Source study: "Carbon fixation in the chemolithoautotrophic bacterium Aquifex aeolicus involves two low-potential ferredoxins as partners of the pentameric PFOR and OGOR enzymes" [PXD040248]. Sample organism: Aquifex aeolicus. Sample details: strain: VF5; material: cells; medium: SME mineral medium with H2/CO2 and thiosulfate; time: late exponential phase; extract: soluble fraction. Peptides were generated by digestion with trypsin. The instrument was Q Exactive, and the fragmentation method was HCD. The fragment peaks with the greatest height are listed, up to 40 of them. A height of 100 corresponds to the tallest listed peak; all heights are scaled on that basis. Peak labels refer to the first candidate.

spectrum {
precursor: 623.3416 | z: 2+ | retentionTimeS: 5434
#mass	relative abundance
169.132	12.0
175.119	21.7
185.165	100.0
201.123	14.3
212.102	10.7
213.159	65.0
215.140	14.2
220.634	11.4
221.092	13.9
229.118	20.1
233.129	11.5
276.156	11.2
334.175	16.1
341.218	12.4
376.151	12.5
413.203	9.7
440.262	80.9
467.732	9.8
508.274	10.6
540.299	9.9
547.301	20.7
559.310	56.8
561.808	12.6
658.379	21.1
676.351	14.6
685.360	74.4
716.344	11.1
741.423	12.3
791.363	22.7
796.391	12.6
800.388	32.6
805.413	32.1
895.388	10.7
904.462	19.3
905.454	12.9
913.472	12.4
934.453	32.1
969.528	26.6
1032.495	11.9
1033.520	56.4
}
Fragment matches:
- y2+, 276.156
- y5+, 559.310
- y6+, 658.379
- y7+, 805.413
- y8+, 934.453
- y8++, 467.732
- y9+, 1033.520
- b2+, 213.159
- y9-CH4SO+, 969.528
- a2+, 185.165
- int. VEM[Oxidation], 376.151
- int. PSVE, 413.203
Likeliest peptide: LVVEM[Oxidation]VPSVEK
How sure: almost certain
Competing matches: none
Share of listed intensity explained: 45%
Cleavages seen: 6 of 10
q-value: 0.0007
Source protein: Glutamate-1-semialdehyde 2,1-aminomutase (hemL, O66998)
Residues: 97-107
Protein's organism: Aquifex aeolicus
Observed mass: 1244.669 Da
Order not shown by the fragments: L1-V2, P7-V9, E10-K11